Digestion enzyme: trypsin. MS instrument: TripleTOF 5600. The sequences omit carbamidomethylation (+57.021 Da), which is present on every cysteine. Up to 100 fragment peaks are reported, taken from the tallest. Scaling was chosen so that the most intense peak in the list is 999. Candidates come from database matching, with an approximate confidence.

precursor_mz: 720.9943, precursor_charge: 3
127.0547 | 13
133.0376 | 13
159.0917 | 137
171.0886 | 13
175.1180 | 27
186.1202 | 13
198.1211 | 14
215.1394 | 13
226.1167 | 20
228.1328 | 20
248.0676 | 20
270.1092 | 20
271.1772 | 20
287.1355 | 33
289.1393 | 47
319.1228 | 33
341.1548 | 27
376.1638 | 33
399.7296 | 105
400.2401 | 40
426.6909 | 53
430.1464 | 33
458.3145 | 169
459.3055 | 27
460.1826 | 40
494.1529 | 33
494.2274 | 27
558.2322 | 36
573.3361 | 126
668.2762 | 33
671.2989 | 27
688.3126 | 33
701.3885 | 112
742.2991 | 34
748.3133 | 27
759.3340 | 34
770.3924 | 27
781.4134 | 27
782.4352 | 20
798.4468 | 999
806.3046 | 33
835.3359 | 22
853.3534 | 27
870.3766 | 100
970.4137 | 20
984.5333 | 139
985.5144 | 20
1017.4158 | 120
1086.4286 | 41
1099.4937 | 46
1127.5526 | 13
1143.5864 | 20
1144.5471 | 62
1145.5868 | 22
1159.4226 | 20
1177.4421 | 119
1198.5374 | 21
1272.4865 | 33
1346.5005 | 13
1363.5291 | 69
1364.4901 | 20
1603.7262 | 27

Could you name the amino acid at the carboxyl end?
Arginine, symbol R.

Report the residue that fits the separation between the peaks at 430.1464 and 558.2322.
A gap of 128.0858 fits lysine (K), residue mass 128.0950.

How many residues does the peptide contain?
Its length is 18 residues.

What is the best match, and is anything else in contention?
(pyro)-QASCKPSQM(ox)CWPQDGLIR, 0.99

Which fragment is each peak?
W immonium: 159.0917
y1: 175.1180
PQ internal: 226.1167
SC internal: 248.0676
b3: 270.1092
y2-NH3: 271.1772
SCK internal: 376.1638
y7++: 399.7296
b8-H2O++: 426.6909
b4: 430.1464
y4: 458.3145
PSQM(ox) internal: 460.1826
M(ox)CW internal: 494.1529
b5: 558.2322
y5: 573.3361
y6: 701.3885
y7-NH3: 781.4134
y7: 798.4468
b8-NH3: 853.3534
b8: 870.3766
y8: 984.5333
b9: 1017.4158
y9-NH3: 1127.5526
y9: 1144.5471
b10-H2O: 1159.4226
b10: 1177.4421
b11-NH3: 1346.5005
b11: 1363.5291
y13: 1603.7262

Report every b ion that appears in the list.
b3, b4, b5, b8, b9, b10 and b11.

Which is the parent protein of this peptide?
Zonadhesin (ZAN, Q28983), residues 1549 to 1566; the same sequence is also encoded elsewhere (other genes: 8).